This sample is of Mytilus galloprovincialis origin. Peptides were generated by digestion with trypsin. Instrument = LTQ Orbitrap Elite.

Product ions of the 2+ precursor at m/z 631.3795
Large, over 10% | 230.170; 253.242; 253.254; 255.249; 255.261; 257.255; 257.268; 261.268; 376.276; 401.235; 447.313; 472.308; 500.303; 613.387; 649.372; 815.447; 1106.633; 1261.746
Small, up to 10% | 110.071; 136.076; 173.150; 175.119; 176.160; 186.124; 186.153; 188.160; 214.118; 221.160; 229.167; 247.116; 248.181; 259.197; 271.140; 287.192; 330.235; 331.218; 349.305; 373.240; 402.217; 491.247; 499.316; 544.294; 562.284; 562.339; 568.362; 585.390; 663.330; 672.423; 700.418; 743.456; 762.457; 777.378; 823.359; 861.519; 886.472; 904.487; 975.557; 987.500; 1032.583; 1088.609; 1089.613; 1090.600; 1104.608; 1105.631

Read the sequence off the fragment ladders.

Precursor record: m/z 631.3795 | charge 2+ | neutral mass 1260.744 Da.

y series, C-terminal residue first, counted from water plus a proton (19.018):
y1 376.276: +357.258 = K(+229.16)
y2 447.313: +71.037 = A
y3 562.339: +115.026 = D
y4 649.372: +87.033 = S
y5 762.457: +113.085 = L/I
y6 861.519: +99.062 = V
From the final y ion to the full peptide (MH+): 400.23 = a mass that would fit G + N, after taking off the terminal +229.16

b-ion series, N-terminus onward, starting at 1.007 (a proton):
b1 287.192: +286.185 = G with the terminal +229.16
b2 401.235: +114.043 = N
b3 500.303: +99.068 = V
b4 613.387: +113.084 = L/I
b5 700.418: +87.031 = S
b6 815.447: +115.029 = D
Step from the last b ion to MH+ less water: 428.29 = a mass that would fit A + K(+229.16)

The matched sequence, [TMT6plex]-GNVISDAK[TMT6plex], has a theoretical mass of 1260.744 Da. Caveat: nothing in these steps tells L from I.

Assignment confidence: very strong, 99%
Fragment ions:
whole tag	230.170
a1	259.197
b1	287.192
a2	373.240
y1	376.276
b2	401.235
y2	447.313
a3	472.308
b3	500.303
y3	562.339
a4	585.390
b4	613.387
y4	649.372
a5	672.423
b5	700.418
y5	762.457
b6	815.447
y6	861.519
p	1261.746